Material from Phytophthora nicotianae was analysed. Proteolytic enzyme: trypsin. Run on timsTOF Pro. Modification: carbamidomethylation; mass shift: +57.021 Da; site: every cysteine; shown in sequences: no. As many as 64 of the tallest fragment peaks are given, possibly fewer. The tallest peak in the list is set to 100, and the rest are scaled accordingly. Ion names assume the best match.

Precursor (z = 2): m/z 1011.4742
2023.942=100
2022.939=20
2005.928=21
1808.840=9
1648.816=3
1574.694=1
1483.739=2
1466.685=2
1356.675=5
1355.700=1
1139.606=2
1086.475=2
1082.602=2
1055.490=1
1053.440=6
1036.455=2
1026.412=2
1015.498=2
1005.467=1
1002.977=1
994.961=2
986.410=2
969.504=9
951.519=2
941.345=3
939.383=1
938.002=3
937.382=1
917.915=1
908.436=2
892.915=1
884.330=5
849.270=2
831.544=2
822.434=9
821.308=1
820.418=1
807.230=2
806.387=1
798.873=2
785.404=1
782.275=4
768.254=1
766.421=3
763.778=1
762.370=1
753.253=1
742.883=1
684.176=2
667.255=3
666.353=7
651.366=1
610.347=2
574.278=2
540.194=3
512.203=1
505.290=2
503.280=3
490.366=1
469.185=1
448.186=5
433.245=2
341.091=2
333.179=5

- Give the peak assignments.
  333.18 y3 +ADK, 503.28 y5 +AV, 666.35 y6 +Y, 822.43 y8 +GV, 969.50 y9 +F, 1082.60 y10 +L, 1139.61 y11 +G, 1355.70 y13 +DT, 1483.74 y14 +Q, 667.26 b5, 782.28 b6 +D, 1053.44 b9 +TGL

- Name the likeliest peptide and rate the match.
  1. NTCYQDTGLFGVYAVADK [99%]

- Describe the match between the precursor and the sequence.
  By calculation the m/z is 1011.4673, which means an error of +6.8 ppm.

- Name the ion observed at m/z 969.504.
  That peak, m/z 969.504, is y9: the last 9 residues (FGVYAVADK), charge 1+.